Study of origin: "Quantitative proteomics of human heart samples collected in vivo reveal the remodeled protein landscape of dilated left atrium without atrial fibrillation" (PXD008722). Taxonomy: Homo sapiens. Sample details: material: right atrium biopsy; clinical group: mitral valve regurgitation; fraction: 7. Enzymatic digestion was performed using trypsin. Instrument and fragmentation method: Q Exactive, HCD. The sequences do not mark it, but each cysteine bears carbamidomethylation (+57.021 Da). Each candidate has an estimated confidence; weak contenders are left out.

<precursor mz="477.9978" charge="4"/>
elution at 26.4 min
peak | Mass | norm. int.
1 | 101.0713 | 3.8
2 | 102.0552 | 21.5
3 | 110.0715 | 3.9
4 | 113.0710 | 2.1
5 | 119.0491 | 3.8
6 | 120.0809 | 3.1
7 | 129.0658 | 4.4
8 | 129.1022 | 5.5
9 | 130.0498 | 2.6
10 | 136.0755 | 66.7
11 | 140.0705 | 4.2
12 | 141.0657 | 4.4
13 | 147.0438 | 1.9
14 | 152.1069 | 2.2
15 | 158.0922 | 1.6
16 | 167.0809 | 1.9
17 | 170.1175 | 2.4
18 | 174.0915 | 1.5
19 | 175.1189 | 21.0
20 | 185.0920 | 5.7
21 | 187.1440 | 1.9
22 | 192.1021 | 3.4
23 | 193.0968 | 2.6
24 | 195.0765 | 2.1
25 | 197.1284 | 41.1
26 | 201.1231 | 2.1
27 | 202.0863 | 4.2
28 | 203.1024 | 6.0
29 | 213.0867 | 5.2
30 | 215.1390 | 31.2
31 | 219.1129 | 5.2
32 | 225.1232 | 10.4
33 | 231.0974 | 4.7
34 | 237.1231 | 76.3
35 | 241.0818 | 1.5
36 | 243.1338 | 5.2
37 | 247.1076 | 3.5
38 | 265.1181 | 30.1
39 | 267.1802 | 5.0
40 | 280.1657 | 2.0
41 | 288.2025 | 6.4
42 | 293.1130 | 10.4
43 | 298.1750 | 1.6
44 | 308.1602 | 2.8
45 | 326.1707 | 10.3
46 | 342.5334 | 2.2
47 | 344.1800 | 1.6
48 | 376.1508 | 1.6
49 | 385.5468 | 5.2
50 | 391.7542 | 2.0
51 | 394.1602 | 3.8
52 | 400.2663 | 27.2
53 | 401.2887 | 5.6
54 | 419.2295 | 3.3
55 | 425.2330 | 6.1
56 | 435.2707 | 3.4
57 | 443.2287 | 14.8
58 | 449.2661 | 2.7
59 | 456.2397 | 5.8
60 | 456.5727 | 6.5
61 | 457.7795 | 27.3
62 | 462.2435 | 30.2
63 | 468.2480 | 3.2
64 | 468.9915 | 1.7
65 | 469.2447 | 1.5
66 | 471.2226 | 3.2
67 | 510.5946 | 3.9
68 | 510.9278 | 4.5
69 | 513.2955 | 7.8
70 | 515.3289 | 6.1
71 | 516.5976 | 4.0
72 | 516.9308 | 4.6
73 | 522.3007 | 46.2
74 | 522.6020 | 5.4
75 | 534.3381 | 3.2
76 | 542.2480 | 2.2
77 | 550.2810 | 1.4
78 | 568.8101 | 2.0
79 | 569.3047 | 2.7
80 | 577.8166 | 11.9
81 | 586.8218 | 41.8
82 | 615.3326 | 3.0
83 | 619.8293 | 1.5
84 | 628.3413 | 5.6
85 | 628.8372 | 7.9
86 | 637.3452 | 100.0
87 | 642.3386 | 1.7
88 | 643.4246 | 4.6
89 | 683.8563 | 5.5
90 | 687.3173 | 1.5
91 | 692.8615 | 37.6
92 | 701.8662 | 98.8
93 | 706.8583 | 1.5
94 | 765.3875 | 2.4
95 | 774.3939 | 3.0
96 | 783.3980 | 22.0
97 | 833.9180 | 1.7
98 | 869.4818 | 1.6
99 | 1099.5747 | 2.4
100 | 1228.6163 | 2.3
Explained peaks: 175.1189 is y1 +R, 288.2025 is y2 +L, 401.2887 is y3 +I, 515.3289 is y4 +N, 643.4246 is y5 +K, 400.2663 is y6^2 +R, 267.1802 is y6^3, 457.7795 is y7^2 +D, 522.3007 is y8^2 +E, 586.8218 is y9^2 +E, 637.3452 is y10^2 +T, 425.2330 is y10^3, 701.8662 is y11^2 +Q[Deamidated], 468.2480 is y11^3, 783.3980 is y12^2 +Y, 522.6020 is y12^3, 833.9180 is y13^2 +T, 243.1338 is b2 +EL, 344.1800 is b3 +T, 158.0922 is y1-NH3, 391.7542 is y6-NH3^2, 449.2661 is y7-NH3^2, 513.2955 is y8-H2O^2, 577.8166 is y9-H2O^2, 628.3413 is y10-H2O^2, 628.8372 is y10-NH3^2, 692.8615 is y11-H2O^2, 774.3939 is y12-H2O^2, 225.1232 is b2-H2O, 326.1707 is b3-H2O, 102.0552 is a1, 215.1390 is a2, 203.1024 is int Q[Deamidated]T-CO, 213.0867 is int Q[Deamidated]T-H2O, 231.0974 is int Q[Deamidated]T, 237.1231 is int TY-CO, 247.1076 is int TY-H2O, 265.1181 is int TY, 293.1130 is int YQ[Deamidated], 376.1508 is int TYQ[Deamidated]-H2O, 394.1602 is int TYQ[Deamidated], 136.0755 is imm Y
Best candidate: ELTYQ[Deamidated]TEEDRKNILR
Confidence in the match: 0.50
Competing matches: ELTYQ[Deamidated]TEEDRKNLLR [0.50]